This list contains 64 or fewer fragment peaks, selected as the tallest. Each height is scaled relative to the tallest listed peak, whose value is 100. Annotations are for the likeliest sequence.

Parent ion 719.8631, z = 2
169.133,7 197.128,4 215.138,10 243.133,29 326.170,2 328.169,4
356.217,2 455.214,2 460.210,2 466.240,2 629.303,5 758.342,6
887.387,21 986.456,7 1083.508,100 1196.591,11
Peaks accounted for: 169.13: int(PV-CO), 197.13: int(PV), 215.14: a2, 243.13: b2, 326.17: int(PVE), 356.22: b3, 455.21: int(PVEE), 466.24: y4, 629.30: y5, 758.34: y6, 887.39: y7, 986.46: y8, 1083.51: y9, 1196.59: y10
Candidates, best first: {"LEIPVEEYSFGR": 0.99}
PTMs: none
Precursor mass error: -1.6 ppm
Share of listed intensity explained: 97%
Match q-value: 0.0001
Taxon: Homo sapiens
Precursor neutral mass: 1437.712 Da
Specificity: one end was not made by the enzyme

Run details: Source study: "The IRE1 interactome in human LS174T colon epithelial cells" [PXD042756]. The biological source of the sample is Homo sapiens. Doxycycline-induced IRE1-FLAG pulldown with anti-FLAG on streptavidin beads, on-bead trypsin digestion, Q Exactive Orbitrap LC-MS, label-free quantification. Sample details: strain: LS174T; material: colon epithelial cell line. The peptides result from digestion with trypsin. MS instrument: Q Exactive. Charge deconvolution was applied to those fragments whose charge was readable.